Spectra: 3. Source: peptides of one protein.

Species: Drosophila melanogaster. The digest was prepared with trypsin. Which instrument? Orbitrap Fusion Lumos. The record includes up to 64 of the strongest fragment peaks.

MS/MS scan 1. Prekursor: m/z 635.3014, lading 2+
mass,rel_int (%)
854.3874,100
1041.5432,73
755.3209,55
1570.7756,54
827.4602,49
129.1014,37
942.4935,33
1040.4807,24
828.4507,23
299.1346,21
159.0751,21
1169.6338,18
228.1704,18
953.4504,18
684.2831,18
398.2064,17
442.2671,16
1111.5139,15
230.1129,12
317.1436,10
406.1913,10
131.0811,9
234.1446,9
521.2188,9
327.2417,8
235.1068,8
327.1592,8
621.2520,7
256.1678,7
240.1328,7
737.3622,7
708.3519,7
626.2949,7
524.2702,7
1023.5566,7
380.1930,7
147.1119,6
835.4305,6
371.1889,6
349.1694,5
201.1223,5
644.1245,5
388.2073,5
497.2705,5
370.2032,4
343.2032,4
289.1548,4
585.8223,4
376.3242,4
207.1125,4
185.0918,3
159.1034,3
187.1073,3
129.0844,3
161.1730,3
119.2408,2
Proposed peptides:
  SAASVVAYDGN(deam)SK, probability 0.99
Peaks accounted for: 129.1014 [y1-H2O] | 131.0811 [a2] | 147.1119 [y1] | 159.0751 [b2] | 187.1073 [int SV] | 207.1125 [int AY-CO] | 230.1129 [b3] | 234.1446 [y2] | 235.1068 [int AY] | 299.1346 [b4-H2O] | 317.1436 [b4] | 349.1694 [y3] | 398.2064 [b5-H2O] | 406.1913 [y4] | 497.2705 [b6-H2O] | 521.2188 [y5] | 626.2949 [p-H2O 2+] | 684.2831 [y6] | 755.3209 [y7] | 854.3874 [y8] | 953.4504 [y9] | 1040.4807 [y10] | 1111.5139 [y11]

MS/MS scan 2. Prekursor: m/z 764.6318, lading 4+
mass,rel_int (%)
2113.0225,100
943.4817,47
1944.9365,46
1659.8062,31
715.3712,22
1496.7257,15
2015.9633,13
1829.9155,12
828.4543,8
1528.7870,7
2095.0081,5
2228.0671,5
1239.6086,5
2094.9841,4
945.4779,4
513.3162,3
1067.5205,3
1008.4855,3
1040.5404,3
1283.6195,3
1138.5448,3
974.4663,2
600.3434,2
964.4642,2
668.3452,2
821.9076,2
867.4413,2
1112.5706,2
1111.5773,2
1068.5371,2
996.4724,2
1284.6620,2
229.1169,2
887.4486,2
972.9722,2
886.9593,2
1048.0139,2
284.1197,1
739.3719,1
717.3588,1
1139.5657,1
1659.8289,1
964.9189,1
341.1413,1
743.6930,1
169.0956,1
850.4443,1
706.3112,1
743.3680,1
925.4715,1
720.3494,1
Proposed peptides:
  RIGSVSDIDPAN(deam)GIYGSLTAAEQAHQQQK, probability 0.98
Peaks accounted for: 169.0956 [int PA] | 229.1169 [int DI] | 513.3162 [b5] | 600.3434 [b6] | 668.3452 [y5] | 715.3712 [b7] | 739.3719 [y6] | 743.3680 [y21 3+] | 821.9076 [y15-NH3 2+] | 828.4543 [b8] | 867.4413 [y7] | 886.9593 [y16 2+] | 925.4715 [b9-H2O] | 943.4817 [b9] | 964.4642 [y18-NH3 2+] | 972.9722 [y18 2+] | 996.4724 [y8] | 1008.4855 [y19 2+] | 1040.5404 [b10] | 1048.0139 [y20-H2O 2+] | 1067.5205 [y9] | 1111.5773 [b11] | 1138.5448 [y10] | 1239.6086 [y11] | 1283.6195 [b13] | 1496.7257 [y14] | 1659.8062 [y15] | 1829.9155 [y17] | 1944.9365 [y18] | 2015.9633 [y19] | 2095.0081 [y20-H2O] | 2113.0225 [y20] | 2228.0671 [y21]

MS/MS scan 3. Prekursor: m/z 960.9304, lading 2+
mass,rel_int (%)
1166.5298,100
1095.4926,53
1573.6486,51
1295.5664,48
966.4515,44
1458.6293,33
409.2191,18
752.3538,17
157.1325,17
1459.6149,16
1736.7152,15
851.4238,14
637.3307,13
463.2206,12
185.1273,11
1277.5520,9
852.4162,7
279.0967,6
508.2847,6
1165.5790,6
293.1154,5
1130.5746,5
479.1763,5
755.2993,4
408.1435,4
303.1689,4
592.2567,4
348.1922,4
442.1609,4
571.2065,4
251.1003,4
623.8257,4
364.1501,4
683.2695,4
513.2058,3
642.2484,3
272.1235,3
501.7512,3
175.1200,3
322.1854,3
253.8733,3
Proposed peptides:
  AIYDYEAQ(deam)DVDEVSFR, probability 0.99
Peaks accounted for: 157.1325 [a2] | 175.1200 [y1] | 185.1273 [b2] | 251.1003 [int YD-CO] | 279.0967 [int YD] | 322.1854 [y2] | 348.1922 [b3] | 364.1501 [int YEA] | 409.2191 [y3] | 442.1609 [int YDY] | 463.2206 [b4] | 479.1763 [int DYEA] | 508.2847 [y4] | 637.3307 [y5] | 752.3538 [y6] | 851.4238 [y7] | 966.4515 [y8] | 1095.4926 [y9] | 1166.5298 [y10] | 1277.5520 [y11-H2O] | 1295.5664 [y11] | 1458.6293 [y12] | 1573.6486 [y13] | 1736.7152 [y14]

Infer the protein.
LIM and SH3 domain protein Lasp (Lasp, Q8I7C3).

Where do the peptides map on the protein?
SAASVVAYDGNSK (412-424), RIGSVSDIDPANGIYGSLTAAEQAHQQQK (527-555), AIYDYEAQDVDEVSFR (603-618).

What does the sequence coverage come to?
9% coverage, from 58 of 657 residues.